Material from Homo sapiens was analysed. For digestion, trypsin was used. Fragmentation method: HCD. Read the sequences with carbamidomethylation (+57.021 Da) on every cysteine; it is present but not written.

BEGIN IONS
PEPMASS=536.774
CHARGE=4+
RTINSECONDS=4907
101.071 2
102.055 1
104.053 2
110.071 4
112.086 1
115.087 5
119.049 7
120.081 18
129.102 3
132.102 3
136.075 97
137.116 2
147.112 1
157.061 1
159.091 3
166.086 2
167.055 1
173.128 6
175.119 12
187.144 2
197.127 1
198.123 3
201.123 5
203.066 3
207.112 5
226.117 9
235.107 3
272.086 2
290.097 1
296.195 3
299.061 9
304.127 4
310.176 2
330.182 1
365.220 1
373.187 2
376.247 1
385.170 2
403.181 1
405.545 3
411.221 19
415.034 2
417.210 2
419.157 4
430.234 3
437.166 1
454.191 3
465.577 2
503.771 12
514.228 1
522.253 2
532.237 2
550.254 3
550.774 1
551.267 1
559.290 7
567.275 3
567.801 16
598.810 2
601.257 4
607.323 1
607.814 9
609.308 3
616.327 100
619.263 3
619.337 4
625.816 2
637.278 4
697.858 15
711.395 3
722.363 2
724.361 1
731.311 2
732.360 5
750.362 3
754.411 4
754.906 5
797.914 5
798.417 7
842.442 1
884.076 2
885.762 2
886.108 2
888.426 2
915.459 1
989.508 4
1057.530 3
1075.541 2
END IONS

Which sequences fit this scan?
LSDSFSLYPQFMFHLRR (high, 99%)

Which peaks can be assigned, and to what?
y1 (175.119); y6(2+) (430.234); y7(2+) (503.771); y8(2+) (567.801); y9(2+) (616.327); y9(3+) (411.221); y10(2+) (697.858); y10(3+) (465.577); y12(2+) (797.914); b2 (201.123); b4 (403.181); b5 (550.254); b6 (637.278); b7 (750.362); y5-NH3 (711.395); y6-NH3 (842.442); y7-NH3 (989.508); y8-NH3(2+) (559.290); y9-NH3(2+) (607.814); b4-H2O (385.170); b5-H2O (532.237); b6-H2O (619.263); b7-H2O (732.360); a2 (173.128); a5 (522.253); int. PQ-CO (198.123); int. SD (203.066); int. SF-CO (207.112); int. PQ (226.117); int. SF (235.107); int. SDS-H2O (272.086); int. SDS (290.097); int. PQF (373.187); int. SDSF (437.166); imm(Q) (101.071); imm(M) (104.053); imm(H) (110.071); imm(R-NH3) (112.086); imm(F) (120.081); imm(Y) (136.075); y12(2+) isotope (798.417)

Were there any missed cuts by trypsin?
Missed after R16; count 1.

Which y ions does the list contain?
y1, y6, y7, y8, y9, y10 and y12.

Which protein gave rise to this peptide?
Protein transport protein Sec23B (SEC23B, Q15437), residues 572 to 588.

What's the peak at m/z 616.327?
m/z 616.327 represents y9(2+), namely the last 9 residues (PQFMFHLRR), charge 2+.